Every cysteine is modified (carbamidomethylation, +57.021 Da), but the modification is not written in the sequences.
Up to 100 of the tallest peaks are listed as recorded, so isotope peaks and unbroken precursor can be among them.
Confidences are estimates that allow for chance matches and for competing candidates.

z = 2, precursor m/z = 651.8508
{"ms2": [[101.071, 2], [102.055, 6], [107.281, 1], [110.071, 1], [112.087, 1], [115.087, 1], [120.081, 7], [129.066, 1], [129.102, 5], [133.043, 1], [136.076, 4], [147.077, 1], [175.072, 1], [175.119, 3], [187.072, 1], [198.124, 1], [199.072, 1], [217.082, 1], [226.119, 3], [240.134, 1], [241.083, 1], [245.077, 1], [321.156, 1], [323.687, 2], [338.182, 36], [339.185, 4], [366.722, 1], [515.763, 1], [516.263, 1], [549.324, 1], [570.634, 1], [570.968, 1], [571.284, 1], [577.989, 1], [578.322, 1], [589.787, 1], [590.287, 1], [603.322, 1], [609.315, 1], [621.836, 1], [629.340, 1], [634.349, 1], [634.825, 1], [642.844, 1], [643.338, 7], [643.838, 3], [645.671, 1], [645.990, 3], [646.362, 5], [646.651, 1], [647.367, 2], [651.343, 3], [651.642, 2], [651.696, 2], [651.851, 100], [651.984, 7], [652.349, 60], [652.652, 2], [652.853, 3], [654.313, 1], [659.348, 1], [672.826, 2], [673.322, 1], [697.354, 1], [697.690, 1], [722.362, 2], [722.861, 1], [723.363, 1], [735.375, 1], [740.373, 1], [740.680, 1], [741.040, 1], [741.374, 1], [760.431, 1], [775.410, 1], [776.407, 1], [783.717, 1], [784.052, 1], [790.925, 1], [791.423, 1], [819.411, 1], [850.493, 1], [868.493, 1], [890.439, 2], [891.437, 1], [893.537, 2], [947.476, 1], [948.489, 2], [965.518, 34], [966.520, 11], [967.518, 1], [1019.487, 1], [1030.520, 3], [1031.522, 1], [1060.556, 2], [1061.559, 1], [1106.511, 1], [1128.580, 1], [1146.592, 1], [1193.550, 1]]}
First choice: PQLQNLRDYR [firm]
Modifications: none; Chemical formula: C56H91N19O17; Calculated monoisotopic mass: 1301.6840 Da; Mass error: +2.3 ppm; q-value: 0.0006; Neutral mass: 1301.687 Da; Cleavage: one end was not made by the enzyme; Residues whose order the peaks leave open: L3-L6
Peak assignments: 101.071 [Q immonium] | 112.087 [R-NH3 immonium] | 136.076 [Y immonium] | 175.119 [y1] | 198.124 [a2] | 226.119 [b2] | 321.156 [y2-NH3] | 338.182 [y2] | 339.185 [y2 iso1] | 603.322 [y9++] | 609.315 [y4] | 642.844 [prec-H2O++] | 643.338 [prec-NH3++] | 643.838 [prec-NH3++ iso1] | 651.851 [prec++] | 652.349 [prec++ iso1] | 652.853 [prec++ iso2] | 819.411 [y6-NH3] | 850.493 [b7] | 947.476 [y7-NH3] | 948.489 [b8-NH3] | 965.518 [b8] | 966.520 [b8 iso1] | 967.518 [b8 iso2] | 1060.556 [y8-NH3] | 1061.559 [y8-NH3 iso1] | 1128.580 [b9]

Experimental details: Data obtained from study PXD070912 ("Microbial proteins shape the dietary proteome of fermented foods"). The sample: material: tempeh; extract: SDS lysate, S-Trap tryptic peptides. Digestion of the proteins employed trypsin. The mass spectrometer used was Orbitrap Exploris 480, with HCD as the fragmentation method.